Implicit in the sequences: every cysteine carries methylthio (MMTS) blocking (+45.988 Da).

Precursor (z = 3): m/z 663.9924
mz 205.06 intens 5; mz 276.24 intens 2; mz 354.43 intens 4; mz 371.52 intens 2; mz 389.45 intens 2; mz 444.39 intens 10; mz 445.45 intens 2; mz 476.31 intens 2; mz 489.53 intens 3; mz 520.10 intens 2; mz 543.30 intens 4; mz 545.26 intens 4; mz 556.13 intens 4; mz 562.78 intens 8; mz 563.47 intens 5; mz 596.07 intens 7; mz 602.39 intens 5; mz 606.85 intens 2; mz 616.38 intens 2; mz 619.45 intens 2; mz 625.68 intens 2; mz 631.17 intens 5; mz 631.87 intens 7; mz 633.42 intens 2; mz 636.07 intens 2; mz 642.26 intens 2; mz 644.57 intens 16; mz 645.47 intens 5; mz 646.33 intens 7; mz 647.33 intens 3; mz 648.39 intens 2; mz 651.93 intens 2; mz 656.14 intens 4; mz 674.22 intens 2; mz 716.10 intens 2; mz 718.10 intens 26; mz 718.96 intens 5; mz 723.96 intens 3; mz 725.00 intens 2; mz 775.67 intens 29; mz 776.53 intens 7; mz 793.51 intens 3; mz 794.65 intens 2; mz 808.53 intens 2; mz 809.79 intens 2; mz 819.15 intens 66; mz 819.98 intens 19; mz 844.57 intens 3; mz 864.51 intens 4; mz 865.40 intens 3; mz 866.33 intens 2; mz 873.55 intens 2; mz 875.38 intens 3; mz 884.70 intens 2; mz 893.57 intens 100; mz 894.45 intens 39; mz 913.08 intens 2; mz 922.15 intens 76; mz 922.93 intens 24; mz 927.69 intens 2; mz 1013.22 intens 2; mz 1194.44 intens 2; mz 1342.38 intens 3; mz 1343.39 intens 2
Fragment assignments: 444.39: y4, 543.30: y5 +V, 793.51: y7 +HL, 864.51: y8 +A, 489.53: y9(2+) +I, 562.78: y10(2+) +F, 644.57: y11(2+) +Y, 718.10: y12(2+) +F, 775.67: y13(2+) +D, 819.15: y14(2+) +S, 893.57: y15(2+) +C, 922.15: y16(2+) +G, 205.06: b2 +FG, 556.13: b5 +CSD, 1013.22: b8 +FYF, 445.45: y4 13C, 794.65: y7 13C, 865.40: y8 13C
Candidate: FGCSDFYFIAHLVPLSK
Estimated probability: 99%
Precursor mass error: +1.3 ppm
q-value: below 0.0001
From protein: Nudix hydrolase domain-containing protein (BEMITA_LOCUS7838, A0A9P0ADG0)
Taxon: Bemisia tabaci
Neutral mass: 1988.955 Da

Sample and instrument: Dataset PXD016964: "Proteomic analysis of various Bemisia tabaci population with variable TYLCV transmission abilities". Sample: Bemisia tabaci. Sample conditions: material: whole adult insects; medium: cotton seedlings. The peptides come from proteins digested with trypsin. Mass spectrometer: LTQ Orbitrap Velos. The fragment scans are low resolution (about ±0.5 m/z).